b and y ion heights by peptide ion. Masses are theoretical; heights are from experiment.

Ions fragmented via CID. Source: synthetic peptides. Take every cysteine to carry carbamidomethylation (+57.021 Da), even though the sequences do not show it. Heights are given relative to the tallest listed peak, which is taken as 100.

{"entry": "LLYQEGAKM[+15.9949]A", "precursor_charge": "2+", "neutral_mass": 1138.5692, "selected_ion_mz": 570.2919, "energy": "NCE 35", "mzs": [227.175, 237.090, 365.185, 390.239, 436.222, 452.250, 457.208, 493.244, 513.750, 518.297, 525.768, 622.286, 647.340, 704.361, 750.345, 775.398, 903.493, 913.408, 1026.492], "intensities": [29, 31, 34, 13, 10, 4, 89, 61, 14, 17, 85, 41, 27, 7, 29, 36, 79, 100, 3], "ion": ["b2", "y2", "y3", "b3", "y4", "b8^2", "y8^2", "y5", "y9^2", "b4", "b9^2", "y6", "b5", "b6", "y7", "b7", "b8", "y8", "y9"]}

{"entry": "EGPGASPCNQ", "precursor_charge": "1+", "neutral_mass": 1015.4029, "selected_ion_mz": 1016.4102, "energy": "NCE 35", "mzs": [518.203, 605.235, 676.272, 733.293, 756.298, 830.346, 870.341, 887.368], "intensities": [100, 33, 2, 3, 2, 68, 13, 2], "ion": ["y4", "y5", "y6", "y7", "b8", "y8", "b9", "y9"]}

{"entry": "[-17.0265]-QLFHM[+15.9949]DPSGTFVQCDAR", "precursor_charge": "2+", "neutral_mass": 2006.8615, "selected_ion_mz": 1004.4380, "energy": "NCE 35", "mzs": [361.183, 498.732, 509.251, 521.214, 649.272, 656.286, 744.335, 748.341, 750.316, 771.313, 818.846, 868.366, 892.380, 895.409, 948.922, 955.398, 996.457, 1053.478, 1113.467, 1140.510, 1237.563, 1260.535, 1352.590, 1359.604, 1487.662, 1499.625, 1762.720, 1833.757], "intensities": [1, 1, 19, 4, 13, 9, 4, 6, 1, 51, 9, 1, 9, 9, 3, 4, 4, 9, 1, 4, 100, 3, 17, 7, 3, 8, 9, 1], "ion": ["y3", "y8^2", "b4", "y4", "y5", "b5", "b13^2", "y6", "y13^2", "b6", "y14^2", "b7", "y15^2", "y7", "y16^2", "b8", "y8", "y9", "b10", "y10", "y11", "b11", "y12", "b12", "b13", "y13", "b15", "b16"]}

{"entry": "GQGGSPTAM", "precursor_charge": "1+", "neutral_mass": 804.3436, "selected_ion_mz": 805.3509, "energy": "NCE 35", "mzs": [322.143, 387.162, 419.196, 484.215, 506.228, 563.249, 585.263, 620.271, 656.300], "intensities": [2, 2, 100, 2, 9, 3, 12, 40, 38], "ion": ["y3", "b5", "y4", "b6", "y5", "y6", "b7", "y7", "b8"]}

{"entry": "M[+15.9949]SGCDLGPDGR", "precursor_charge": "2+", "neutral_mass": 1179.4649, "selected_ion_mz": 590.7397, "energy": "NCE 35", "mzs": [175.119, 232.140, 235.075, 292.096, 347.167, 444.220, 445.195, 452.127, 473.706, 501.242, 567.154, 614.326, 680.238, 729.353, 737.259, 889.383, 946.405, 949.339, 1006.360, 1033.437], "intensities": [1, 20, 9, 3, 2, 35, 6, 7, 2, 100, 21, 32, 27, 21, 9, 11, 25, 18, 5, 4], "ion": ["y1", "y2", "b2", "b3", "y3", "y4", "y8^2", "b4", "y9^2", "y5", "b5", "y6", "b6", "y7", "b7", "y8", "y9", "b9", "b10", "y10"]}